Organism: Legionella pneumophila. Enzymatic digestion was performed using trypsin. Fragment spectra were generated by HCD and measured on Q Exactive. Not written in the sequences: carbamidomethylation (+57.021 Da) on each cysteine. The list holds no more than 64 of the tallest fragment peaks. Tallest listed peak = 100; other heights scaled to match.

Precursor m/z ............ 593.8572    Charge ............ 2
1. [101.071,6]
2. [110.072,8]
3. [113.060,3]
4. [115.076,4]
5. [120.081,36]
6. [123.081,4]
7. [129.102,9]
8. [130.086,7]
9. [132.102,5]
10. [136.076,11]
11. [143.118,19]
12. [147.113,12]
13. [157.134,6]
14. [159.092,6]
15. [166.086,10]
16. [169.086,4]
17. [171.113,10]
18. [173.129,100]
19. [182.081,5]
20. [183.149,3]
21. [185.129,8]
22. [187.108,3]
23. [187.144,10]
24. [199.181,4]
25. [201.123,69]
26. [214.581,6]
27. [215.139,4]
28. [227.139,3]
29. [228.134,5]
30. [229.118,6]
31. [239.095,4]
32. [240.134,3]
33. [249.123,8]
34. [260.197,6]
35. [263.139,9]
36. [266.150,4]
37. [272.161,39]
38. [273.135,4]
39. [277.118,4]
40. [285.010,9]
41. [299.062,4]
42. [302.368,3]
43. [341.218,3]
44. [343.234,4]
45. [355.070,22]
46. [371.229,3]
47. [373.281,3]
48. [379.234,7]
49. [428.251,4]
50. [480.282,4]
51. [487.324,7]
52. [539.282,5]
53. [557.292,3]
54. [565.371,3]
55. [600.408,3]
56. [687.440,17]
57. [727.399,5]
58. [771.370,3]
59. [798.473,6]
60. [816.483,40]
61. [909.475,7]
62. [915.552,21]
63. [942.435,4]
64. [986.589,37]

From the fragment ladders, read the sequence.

Taking the precursor at m/z 593.8572 with its charge of 2+, we get a neutral mass of 1185.700 Da.

y fragments, read from the C-terminus, starting with one water and one proton (19.018):
y1 147.113: +128.095 = K
y2 260.197: +113.084 = L/I
y3 373.281: +113.084 = L/I
y4 487.324: +114.043 = N
y5 600.408: +113.084 = L/I
y6 687.440: +87.032 = S
y7 816.483: +129.043 = E
y8 915.552: +99.069 = V
y9 986.589: +71.037 = A
What remains between the final y ion and the whole peptide (MH+)? 200.12 = a gap consistent with L/I + S, or T + V

The b ions, taken from the N-terminus, build up from a proton (1.007):
b2 201.123: +200.116 = a gap consistent with L/I + S, or T + V
b3 272.161: +71.038 = A
b4 371.229: +99.068 = V

Sequence with mass gaps: {200.116}AVESLNLLK. Mass does not tell L from I, so L stands for either.

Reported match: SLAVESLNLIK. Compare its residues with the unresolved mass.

- SL: calculated 200.116, observed 200.116
Whole peptide: calculated 1185.697 Da, measured 1185.700.

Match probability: 99%
Assignments: 129.102 y_1-H2O | 130.086 y_1-NH3 | 143.118 int AV-CO | 147.113 y_1 | 157.134 int LA-CO | 171.113 int AV | 173.129 a_2 | 185.129 int LA | 201.123 b_2 | 228.134 int LN | 229.118 int VE | 260.197 y_2 | 272.161 b_3 | 341.218 int LNL | 343.234 a_4 | 371.229 b_4 | 373.281 y_3 | 428.251 int SLNL | 487.324 y_4 | 600.408 y_5 | 687.440 y_6 | 798.473 y_7-H2O | 816.483 y_7 | 915.552 y_8 | 986.589 y_9